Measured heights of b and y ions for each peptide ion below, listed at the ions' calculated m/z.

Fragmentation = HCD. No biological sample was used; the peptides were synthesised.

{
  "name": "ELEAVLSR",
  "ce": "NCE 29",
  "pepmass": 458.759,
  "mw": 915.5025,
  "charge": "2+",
  "mass": [175.119,237.655,243.134,262.151,372.177,375.235,443.214,474.303,545.341,674.383,787.467],
  "I": [14,4,20,37,3,100,2,64,92,90,3],
  "assignment": ["y1","y4++","b2","y2","b3","y3","b4","y4","y5","y6","y7"]
}

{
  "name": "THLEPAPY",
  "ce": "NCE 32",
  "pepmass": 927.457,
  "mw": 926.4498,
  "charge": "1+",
  "mass": [239.114,279.134,350.171,352.198,447.224,481.241,576.266,578.293,649.330],
  "I": [87,100,10,79,24,96,6,8,33],
  "assignment": ["b2","y2","y3","b3","y4","b4","y5","b5","b6"]
}

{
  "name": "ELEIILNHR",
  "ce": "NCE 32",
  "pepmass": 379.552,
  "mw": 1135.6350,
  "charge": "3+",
  "mass": [156.593,175.119,213.614,243.134,270.156,312.178,326.698,372.177,383.240,426.221,539.305,652.389,765.473],
  "I": [1,50,7,26,20,18,19,2,2,73,100,47,4],
  "assignment": ["y2++","y1","y3++","b2","y4++","y2","y5++","b3","y6++","y3","y4","y5","y6"]
}

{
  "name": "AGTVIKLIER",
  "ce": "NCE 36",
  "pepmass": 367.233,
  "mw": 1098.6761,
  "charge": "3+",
  "mass": [129.066,175.119,230.114,304.162,329.716,386.258,417.246,530.330,658.425,771.509,870.577],
  "I": [10,54,4,24,10,3,46,100,92,52,7],
  "assignment": ["b2","y1","b3","y2","y5++","y6++","y3","y4","y5","y6","y7"]
}

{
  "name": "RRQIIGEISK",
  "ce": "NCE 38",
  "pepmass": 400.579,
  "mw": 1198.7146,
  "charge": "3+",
  "mass": [147.113,157.108,221.138,234.145,277.680,313.210,334.222,362.732,427.254,483.796,527.312,533.293,724.458,853.500],
  "I": [38,2,8,14,7,3,6,25,100,4,4,2,7,8],
  "assignment": ["y1","b2++","b3++","y2","b4++","b2","b5++","b6++","b7++","b8++","b9++","y5","b6","b7"]
}

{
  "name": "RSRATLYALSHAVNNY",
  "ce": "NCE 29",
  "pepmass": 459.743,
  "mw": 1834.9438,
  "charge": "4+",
  "mass": [182.081,286.667,343.209,419.567,424.741,443.246,460.259,476.269,514.283,516.801,531.611,552.297,560.317,572.326,628.847,664.365,713.899],
  "I": [19,2,23,66,42,72,100,25,50,10,2,26,41,2,18,14,3],
  "assignment": ["y1","b5++","b6++","b11+++","b7++","b12+++","b8++","b13+++","b14+++","b9++","y14+++","b15+++","b10++","b5","b11++","b12++","b13++"]
}